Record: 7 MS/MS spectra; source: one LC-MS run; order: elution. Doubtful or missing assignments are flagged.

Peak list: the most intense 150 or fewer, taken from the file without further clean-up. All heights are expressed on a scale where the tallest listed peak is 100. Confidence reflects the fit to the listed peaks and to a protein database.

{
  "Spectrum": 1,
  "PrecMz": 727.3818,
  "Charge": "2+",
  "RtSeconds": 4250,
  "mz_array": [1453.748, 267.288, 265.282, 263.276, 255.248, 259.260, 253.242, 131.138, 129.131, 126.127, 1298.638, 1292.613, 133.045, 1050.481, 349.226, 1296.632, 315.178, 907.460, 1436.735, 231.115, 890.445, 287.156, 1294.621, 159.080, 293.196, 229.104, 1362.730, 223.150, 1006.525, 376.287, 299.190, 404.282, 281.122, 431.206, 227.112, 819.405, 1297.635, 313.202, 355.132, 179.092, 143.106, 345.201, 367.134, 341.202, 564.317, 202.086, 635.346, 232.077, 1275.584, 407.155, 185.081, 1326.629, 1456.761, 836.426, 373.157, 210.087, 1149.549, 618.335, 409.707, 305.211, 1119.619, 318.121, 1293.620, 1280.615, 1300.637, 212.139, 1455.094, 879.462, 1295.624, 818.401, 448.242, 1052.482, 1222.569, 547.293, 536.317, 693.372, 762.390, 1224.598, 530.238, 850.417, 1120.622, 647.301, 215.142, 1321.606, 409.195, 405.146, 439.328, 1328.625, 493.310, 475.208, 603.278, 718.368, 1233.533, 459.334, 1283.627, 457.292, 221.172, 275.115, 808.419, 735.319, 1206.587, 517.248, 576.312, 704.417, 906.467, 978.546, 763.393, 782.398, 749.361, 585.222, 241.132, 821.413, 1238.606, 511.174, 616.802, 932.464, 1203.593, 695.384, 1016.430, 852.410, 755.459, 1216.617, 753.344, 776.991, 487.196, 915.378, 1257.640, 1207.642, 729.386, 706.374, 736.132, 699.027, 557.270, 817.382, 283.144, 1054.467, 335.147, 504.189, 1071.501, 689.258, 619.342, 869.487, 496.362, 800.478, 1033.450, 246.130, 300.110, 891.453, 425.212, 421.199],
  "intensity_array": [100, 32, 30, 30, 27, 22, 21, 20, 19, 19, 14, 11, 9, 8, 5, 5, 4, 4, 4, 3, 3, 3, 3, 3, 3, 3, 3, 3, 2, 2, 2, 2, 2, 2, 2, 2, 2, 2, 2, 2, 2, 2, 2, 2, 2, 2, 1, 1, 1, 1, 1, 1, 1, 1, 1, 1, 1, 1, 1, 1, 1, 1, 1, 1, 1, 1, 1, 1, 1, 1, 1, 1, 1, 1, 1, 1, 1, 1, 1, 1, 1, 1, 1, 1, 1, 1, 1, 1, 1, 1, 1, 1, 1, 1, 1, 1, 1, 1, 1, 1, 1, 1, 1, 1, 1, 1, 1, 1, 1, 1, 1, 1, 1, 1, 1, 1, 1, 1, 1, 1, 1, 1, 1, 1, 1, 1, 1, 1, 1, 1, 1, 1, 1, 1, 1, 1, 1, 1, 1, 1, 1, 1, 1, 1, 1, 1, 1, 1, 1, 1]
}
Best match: [TMTpro]-VC[Carbamidomethyl]AGGSAVLC[Carbamidomethyl]R (90%)
PTMs: a TMTpro tag on the N-terminus, carbamidomethylation on C2 and carbamidomethylation on C10
Identified fragments: 335.147 (y2), 547.293 (y4), 618.335 (y5), 762.390 (y7), 819.405 (y8), 890.445 (y9), 1050.481 (y10), 404.282 (b1), 564.317 (b2), 635.346 (b3), 836.426 (b6), 907.460 (b7), 1006.525 (b8), 1119.619 (b9), 318.121 (y2-NH3), 431.206 (y3-NH3), 1033.450 (y10-NH3), 818.401 (b6-H2O), 376.287 (a1), 536.317 (a2), 879.462 (a7), 718.368 (precursor-H2O²⁺), 1453.748 (precursor), 305.211 (tag ion), 126.127 (reporter), 129.131 (reporter), 131.138 (reporter), 619.342 (y5 13C), 763.393 (y7 13C), 891.453 (y9 13C), 1120.622 (b9 13C)

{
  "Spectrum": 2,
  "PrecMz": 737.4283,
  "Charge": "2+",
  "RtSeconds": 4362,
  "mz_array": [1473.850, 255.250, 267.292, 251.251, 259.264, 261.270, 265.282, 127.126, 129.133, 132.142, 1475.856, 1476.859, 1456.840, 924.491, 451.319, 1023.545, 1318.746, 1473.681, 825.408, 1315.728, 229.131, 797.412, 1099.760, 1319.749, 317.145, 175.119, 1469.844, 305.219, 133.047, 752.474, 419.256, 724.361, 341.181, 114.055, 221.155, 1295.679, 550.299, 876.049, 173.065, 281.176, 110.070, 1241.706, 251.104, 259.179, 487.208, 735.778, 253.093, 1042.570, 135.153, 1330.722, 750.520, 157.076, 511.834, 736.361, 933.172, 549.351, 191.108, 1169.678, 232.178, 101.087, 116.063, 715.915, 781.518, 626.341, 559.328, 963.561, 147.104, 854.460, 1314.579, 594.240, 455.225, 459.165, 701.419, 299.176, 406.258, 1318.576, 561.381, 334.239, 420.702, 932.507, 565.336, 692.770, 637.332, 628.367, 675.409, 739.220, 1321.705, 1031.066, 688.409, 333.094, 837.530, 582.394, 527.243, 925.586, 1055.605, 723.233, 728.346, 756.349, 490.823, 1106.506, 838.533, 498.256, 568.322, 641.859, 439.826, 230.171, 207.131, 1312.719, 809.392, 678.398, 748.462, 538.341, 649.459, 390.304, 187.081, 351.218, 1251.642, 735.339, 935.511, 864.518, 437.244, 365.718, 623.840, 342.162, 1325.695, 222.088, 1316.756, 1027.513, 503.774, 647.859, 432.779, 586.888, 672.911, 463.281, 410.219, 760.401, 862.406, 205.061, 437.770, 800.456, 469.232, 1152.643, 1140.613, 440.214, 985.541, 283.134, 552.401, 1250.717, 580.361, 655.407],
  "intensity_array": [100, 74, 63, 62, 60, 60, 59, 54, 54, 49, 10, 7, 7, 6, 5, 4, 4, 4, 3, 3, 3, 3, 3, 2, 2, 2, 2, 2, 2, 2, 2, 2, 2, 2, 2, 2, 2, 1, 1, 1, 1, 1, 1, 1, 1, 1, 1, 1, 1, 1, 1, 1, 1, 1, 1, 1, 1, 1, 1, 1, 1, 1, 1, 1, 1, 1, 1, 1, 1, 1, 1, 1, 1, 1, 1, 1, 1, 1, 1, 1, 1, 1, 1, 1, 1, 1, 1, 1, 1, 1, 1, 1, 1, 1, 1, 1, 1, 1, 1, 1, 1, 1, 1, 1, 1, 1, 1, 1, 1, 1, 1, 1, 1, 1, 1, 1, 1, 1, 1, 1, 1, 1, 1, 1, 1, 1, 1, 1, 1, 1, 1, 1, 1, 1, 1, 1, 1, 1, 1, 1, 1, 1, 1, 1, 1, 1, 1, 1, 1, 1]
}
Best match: [TMTpro]-NMSSTVVK[TMTpro] (90%)
PTMs: a TMTpro tag on the N-terminus and a TMTpro tag on K8
Identified fragments: 451.319 (y1), 649.459 (y3), 837.530 (y5), 1055.605 (y7), 419.256 (b1), 550.299 (b2), 637.332 (b3), 724.361 (b4), 825.408 (b5), 1023.545 (b7), 797.412 (a5), 1473.850 (precursor), 127.126 (reporter), 129.133 (reporter), 132.142 (reporter), 135.153 (reporter), 838.533 (y5 13C)

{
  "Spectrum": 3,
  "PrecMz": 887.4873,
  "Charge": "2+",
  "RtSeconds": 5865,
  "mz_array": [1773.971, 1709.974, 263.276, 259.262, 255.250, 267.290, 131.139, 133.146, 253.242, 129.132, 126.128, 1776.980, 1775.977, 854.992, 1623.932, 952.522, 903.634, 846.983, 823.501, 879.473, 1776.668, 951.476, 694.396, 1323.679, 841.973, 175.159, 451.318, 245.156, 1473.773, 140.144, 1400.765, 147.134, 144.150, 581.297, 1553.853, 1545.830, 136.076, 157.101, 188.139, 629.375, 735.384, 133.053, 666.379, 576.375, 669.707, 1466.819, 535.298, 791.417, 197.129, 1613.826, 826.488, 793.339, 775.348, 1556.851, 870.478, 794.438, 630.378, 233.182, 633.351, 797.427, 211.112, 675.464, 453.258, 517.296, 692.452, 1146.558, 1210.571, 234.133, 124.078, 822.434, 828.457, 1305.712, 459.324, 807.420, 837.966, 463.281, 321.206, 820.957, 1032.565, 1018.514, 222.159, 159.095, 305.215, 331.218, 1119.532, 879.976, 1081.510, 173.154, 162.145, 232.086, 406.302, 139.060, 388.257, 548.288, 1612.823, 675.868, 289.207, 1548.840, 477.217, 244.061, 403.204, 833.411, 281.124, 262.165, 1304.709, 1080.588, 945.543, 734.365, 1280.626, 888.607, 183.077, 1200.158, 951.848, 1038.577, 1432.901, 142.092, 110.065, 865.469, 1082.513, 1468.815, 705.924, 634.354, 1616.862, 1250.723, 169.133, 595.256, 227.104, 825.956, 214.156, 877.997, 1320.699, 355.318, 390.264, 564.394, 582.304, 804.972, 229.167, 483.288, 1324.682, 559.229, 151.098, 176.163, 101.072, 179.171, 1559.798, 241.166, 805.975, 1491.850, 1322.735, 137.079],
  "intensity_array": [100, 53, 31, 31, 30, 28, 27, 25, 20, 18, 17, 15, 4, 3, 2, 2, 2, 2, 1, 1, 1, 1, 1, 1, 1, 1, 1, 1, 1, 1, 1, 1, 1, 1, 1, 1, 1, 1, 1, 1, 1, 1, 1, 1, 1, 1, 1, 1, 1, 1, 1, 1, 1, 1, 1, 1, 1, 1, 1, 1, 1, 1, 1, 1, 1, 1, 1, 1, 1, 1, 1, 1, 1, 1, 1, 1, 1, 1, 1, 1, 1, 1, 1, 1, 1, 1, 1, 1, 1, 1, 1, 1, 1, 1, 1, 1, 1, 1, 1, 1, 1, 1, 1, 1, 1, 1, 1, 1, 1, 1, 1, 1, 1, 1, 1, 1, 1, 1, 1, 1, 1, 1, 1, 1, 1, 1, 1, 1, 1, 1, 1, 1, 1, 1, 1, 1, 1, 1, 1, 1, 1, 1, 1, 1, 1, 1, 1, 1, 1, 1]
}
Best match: [TMTpro]-M[Oxidation]ELQEMQLK[TMTpro] (40%); alternatively [TMTpro]-M[Oxidation]EIQEMQLK[TMTpro] (20%); alternatively something unlisted (40%)
Mass alone cannot separate the I and L versions.
Identified fragments for the leading candidate: 451.318 (y1), 564.394 (y2), 692.452 (y3), 823.501 (y4), 1080.588 (y6), 1322.735 (y8), 581.297 (b2), 822.434 (b4), 951.476 (b5), 1210.571 (b7), 1323.679 (b8), 1304.709 (y8-H2O), 1305.712 (y8-NH3), 517.296 (b2-CH4SO), 630.378 (b3-CH4SO), 1018.514 (b6-CH4SO), 666.379 (a3), 794.438 (a4), 1773.971 (precursor), 101.072 (Q immonium), 305.215 (tag ion), 126.128 (reporter), 129.132 (reporter), 131.139 (reporter), 133.146 (reporter), 582.304 (b2 13C), 1324.682 (b8 13C)

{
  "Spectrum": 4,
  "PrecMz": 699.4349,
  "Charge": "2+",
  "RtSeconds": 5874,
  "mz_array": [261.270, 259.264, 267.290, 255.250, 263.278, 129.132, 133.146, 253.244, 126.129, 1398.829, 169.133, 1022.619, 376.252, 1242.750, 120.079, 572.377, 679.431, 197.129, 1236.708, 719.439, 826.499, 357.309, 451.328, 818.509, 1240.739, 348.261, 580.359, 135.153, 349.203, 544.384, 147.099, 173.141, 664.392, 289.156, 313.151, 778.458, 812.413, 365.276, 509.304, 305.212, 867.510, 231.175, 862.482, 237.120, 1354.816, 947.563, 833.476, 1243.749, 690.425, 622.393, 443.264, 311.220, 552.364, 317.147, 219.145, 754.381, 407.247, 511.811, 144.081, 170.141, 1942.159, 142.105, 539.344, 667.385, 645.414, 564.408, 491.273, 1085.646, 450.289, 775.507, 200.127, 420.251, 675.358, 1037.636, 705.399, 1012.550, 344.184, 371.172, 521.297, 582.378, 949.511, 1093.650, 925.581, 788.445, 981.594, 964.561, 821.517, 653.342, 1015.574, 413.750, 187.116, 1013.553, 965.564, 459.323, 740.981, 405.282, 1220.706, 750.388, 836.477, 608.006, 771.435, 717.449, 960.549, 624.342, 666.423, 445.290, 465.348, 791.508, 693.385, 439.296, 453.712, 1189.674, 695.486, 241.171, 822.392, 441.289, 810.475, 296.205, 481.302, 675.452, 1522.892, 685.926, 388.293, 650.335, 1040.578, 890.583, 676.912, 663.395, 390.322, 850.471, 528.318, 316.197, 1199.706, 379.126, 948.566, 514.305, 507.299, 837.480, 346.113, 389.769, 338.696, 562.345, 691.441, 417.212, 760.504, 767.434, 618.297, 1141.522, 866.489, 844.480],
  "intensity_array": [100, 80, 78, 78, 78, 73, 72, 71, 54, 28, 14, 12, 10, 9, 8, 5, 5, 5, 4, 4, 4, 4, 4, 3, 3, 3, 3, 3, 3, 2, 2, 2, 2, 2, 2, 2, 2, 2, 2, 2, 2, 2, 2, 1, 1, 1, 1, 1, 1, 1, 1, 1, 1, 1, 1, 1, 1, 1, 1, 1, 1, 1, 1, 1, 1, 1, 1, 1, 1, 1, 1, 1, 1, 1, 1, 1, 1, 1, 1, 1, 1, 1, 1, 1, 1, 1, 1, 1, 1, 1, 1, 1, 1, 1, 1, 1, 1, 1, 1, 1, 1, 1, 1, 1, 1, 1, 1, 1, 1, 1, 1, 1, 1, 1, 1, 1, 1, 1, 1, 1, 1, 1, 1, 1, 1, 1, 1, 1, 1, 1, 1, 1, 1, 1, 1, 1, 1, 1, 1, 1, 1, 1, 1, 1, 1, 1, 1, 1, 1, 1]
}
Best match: [TMTpro]-APVFVEK[TMTpro] (90%)
PTMs: a TMTpro tag on the N-terminus and a TMTpro tag on K7
Identified fragments: 451.328 (y1), 580.359 (y2), 679.431 (y3), 826.499 (y4), 413.750 (y4²⁺), 925.581 (y5), 1022.619 (y6), 511.811 (y6²⁺), 376.252 (b1), 572.377 (b3), 719.439 (b4), 818.509 (b5), 947.563 (b6), 562.345 (y2-H2O), 348.261 (a1), 544.384 (a3), 691.441 (a4), 690.425 (precursor-H2O²⁺), 120.079 (F immonium), 305.212 (tag ion), 126.129 (reporter), 129.132 (reporter), 133.146 (reporter), 135.153 (reporter), 948.566 (b6 13C)

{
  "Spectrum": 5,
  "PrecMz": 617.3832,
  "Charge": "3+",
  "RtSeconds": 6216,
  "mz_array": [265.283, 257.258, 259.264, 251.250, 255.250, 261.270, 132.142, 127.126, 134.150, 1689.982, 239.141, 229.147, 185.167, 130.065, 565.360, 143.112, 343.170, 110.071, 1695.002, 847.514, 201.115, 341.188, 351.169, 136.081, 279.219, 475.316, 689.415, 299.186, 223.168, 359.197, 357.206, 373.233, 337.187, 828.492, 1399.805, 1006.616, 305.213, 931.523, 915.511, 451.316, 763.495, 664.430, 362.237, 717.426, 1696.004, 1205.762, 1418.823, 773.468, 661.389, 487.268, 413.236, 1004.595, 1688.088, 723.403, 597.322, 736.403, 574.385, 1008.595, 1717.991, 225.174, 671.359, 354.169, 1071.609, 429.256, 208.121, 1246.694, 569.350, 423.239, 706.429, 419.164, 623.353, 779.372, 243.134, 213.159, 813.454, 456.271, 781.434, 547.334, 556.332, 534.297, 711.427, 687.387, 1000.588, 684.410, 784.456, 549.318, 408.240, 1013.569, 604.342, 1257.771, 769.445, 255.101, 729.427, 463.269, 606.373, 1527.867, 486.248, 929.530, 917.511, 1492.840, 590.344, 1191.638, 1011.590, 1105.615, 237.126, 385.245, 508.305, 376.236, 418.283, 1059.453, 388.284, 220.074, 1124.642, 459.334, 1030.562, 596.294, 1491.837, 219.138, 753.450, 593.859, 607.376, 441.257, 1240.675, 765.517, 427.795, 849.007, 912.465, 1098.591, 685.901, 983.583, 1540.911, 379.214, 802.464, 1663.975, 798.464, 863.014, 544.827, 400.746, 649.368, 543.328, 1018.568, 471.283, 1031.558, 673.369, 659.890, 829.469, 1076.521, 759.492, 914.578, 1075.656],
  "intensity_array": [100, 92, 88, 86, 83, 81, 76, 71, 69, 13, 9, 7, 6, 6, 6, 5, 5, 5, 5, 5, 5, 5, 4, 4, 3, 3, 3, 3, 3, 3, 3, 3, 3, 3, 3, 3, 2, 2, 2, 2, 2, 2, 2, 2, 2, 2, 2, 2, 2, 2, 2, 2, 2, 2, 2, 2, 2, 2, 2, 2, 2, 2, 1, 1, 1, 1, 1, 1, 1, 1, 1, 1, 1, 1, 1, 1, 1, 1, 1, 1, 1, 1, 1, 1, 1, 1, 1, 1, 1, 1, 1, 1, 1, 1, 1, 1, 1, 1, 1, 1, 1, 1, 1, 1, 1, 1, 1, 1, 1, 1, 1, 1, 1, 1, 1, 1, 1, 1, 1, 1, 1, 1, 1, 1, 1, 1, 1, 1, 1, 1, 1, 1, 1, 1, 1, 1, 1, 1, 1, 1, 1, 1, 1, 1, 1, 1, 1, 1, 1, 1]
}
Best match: [TMTpro]-GLVDRLEVVNK[TMTpro] (90%)
PTMs: a TMTpro tag on the N-terminus and a TMTpro tag on K11
Identified fragments: 451.316 (y1), 565.360 (y2), 664.430 (y3), 763.495 (y4), 362.237 (b1), 475.316 (b2), 574.385 (b3), 689.415 (b4), 593.859 (b8²⁺), 1399.805 (b10), 828.492 (b5-NH3), 471.283 (b6-NH3²⁺), 305.213 (tag ion), 127.126 (reporter), 132.142 (reporter), 134.150 (reporter)

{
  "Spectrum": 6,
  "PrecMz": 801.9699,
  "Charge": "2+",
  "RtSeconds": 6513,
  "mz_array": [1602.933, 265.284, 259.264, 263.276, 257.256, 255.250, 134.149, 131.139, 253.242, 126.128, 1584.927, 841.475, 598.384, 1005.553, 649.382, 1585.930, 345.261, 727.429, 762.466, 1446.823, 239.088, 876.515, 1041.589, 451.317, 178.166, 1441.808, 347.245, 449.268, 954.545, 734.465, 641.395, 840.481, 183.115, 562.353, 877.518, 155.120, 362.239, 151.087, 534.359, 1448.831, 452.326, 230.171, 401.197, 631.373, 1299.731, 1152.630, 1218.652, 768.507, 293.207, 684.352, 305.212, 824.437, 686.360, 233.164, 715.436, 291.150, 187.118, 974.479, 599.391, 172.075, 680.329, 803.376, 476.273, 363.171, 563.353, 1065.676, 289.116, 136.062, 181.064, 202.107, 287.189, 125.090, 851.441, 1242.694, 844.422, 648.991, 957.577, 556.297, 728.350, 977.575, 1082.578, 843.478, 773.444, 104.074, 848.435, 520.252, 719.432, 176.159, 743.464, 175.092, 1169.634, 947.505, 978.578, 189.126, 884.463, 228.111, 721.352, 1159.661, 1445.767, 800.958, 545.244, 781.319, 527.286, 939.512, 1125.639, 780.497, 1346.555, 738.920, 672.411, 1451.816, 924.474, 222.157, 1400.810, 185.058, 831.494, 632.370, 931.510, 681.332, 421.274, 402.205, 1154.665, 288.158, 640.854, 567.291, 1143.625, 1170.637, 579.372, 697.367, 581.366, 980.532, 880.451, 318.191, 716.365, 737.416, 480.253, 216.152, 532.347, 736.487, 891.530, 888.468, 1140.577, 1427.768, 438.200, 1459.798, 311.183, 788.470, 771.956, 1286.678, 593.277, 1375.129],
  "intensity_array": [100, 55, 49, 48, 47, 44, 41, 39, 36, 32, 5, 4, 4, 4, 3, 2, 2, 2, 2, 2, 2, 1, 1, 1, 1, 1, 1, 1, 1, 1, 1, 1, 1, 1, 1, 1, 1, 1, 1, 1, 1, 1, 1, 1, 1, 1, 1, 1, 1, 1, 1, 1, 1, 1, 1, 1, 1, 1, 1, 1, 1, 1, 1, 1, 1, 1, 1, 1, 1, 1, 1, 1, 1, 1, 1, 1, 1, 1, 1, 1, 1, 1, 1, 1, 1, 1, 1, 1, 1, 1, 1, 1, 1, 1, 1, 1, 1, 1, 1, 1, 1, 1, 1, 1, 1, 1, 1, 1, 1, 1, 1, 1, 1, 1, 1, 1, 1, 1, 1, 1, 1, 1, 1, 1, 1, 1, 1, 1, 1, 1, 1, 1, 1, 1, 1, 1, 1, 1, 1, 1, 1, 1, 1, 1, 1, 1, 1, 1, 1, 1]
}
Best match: [TMTpro]-GSLSINEFK[TMTpro] (90%)
PTMs: a TMTpro tag on the N-terminus and a TMTpro tag on K9
Identified fragments: 451.317 (y1), 598.384 (y2), 727.429 (y3), 841.475 (y4), 1041.589 (y6), 1154.665 (y7), 362.239 (b1), 449.268 (b2), 562.353 (b3), 649.382 (b4), 762.466 (b5), 876.515 (b6), 1005.553 (b7), 1152.630 (b8), 581.366 (y2-NH3), 824.437 (y4-NH3), 631.373 (b4-H2O), 421.274 (a2), 534.359 (a3), 1602.933 (precursor), 305.212 (tag ion), 126.128 (reporter), 131.139 (reporter), 134.149 (reporter), 563.353 (b3 13C), 599.391 (y2 13C), 877.518 (b6 13C)

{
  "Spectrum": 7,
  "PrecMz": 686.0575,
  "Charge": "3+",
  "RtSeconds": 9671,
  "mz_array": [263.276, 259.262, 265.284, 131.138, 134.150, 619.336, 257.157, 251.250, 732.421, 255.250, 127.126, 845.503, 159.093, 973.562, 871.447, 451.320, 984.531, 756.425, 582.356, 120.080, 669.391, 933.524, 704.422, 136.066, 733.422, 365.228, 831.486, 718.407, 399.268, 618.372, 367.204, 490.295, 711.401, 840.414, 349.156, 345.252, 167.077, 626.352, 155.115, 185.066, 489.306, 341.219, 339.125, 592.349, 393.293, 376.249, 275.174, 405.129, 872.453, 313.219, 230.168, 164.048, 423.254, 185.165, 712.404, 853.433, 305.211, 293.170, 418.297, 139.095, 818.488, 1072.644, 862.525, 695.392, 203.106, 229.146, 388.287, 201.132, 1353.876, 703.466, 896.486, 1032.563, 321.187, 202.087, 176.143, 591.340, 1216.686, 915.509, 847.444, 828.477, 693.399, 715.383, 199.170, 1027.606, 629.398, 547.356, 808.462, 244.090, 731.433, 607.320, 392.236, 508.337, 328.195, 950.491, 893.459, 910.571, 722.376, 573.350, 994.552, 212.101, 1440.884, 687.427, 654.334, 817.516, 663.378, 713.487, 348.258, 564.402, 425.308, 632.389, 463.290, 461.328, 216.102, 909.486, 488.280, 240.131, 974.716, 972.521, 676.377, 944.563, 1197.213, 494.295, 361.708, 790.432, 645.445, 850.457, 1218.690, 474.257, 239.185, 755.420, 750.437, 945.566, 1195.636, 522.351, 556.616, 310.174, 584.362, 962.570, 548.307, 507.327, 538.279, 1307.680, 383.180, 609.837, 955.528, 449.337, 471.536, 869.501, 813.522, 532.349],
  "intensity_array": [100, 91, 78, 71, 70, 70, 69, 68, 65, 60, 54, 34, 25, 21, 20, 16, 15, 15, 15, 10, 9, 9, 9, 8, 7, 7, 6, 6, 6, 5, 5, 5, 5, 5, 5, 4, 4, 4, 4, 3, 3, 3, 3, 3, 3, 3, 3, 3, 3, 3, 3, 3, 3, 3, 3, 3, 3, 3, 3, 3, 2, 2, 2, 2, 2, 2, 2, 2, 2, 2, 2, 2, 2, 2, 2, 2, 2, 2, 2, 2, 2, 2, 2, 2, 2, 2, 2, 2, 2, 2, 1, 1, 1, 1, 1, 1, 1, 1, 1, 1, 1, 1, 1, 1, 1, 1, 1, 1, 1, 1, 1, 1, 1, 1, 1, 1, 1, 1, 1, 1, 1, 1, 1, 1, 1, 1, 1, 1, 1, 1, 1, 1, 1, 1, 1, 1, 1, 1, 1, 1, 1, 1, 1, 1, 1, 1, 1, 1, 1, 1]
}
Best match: [TMTpro]-ANELLQVIDSSMK[TMTpro] (99%)
PTMs: a TMTpro tag on the N-terminus and a TMTpro tag on K13
Identified fragments: 451.320 (y1), 582.356 (y2), 669.391 (y3), 756.425 (y4), 871.447 (y5), 984.531 (y6), 376.249 (b1), 490.295 (b2), 619.336 (b3), 732.421 (b4), 845.503 (b5), 973.562 (b6), 1072.644 (b7), 853.433 (y5-H2O), 715.383 (b4-NH3), 828.477 (b5-NH3), 348.258 (a1), 591.340 (a3), 704.422 (a4), 945.566 (a6), 341.219 (LQV internal), 127.126 (reporter), 131.138 (reporter), 134.150 (reporter), 733.422 (b4 13C), 872.453 (y5 13C)

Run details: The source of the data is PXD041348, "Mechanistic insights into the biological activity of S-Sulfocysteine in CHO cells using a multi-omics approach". Sample organism: Cricetulus griseus. The sample: run type: fraction series; strain: CHO-K1 GS; material: cells; extract: tryptic peptides, high pH reversed-phase fraction; fraction: fraction 3. The digestion used trypsin. The data come from timsTOF Pro.